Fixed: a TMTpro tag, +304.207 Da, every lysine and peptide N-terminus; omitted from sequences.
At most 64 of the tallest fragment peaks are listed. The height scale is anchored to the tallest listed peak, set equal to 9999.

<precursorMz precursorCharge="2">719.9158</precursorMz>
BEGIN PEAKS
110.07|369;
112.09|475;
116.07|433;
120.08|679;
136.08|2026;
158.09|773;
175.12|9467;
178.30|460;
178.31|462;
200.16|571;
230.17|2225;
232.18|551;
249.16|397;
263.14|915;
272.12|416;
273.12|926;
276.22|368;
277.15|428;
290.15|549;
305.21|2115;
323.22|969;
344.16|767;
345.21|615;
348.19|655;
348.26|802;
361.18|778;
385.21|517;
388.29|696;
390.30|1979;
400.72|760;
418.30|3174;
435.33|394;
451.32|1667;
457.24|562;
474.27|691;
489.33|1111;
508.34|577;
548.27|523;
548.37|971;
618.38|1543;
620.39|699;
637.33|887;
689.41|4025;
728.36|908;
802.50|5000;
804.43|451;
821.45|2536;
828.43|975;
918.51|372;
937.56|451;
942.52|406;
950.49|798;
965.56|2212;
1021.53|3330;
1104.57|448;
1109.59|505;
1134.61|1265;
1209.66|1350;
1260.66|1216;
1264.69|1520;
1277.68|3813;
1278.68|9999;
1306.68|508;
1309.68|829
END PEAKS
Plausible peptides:
1. LAEALYIADR, almost certain, 99%
Chemical formula: C59[13C]7H108N14[15N]2O19; Calculated mass: 1437.8152 Da; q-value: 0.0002; Organism: Mus musculus; Neutral mass: 1437.817 Da; Residues whose order the peaks leave open: none
What each peak is: 175.12 (y1); 290.15 (y2); 361.18 (y3); 474.27 (y4); 637.33 (y5); 821.45 (y7); 950.49 (y8); 1021.53 (y9); 418.30 (b1); 489.33 (b2); 618.38 (b3); 689.41 (b4); 802.50 (b5); 965.56 (b6); 158.09 (y1-NH3); 273.12 (y2-NH3); 344.16 (y3-NH3); 457.24 (y4-NH3); 804.43 (y7-NH3); 390.30 (a1); 937.56 (a6); 249.16 (int. LY-CO); 272.12 (int. AEA); 277.15 (int. LY); 348.19 (int. ALY); 385.21 (int. AEAL); 112.09 (imm R-NH3); 136.08 (imm Y); 305.21 (whole tag)

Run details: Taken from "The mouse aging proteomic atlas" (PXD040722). Species: Mus musculus. The sample: strain: C57BL/6J; genotype: wild type; mixed in run: ages 6, 15, 24 and 30 months. The proteins had been digested by trypsin. The instrument was Orbitrap Fusion Lumos.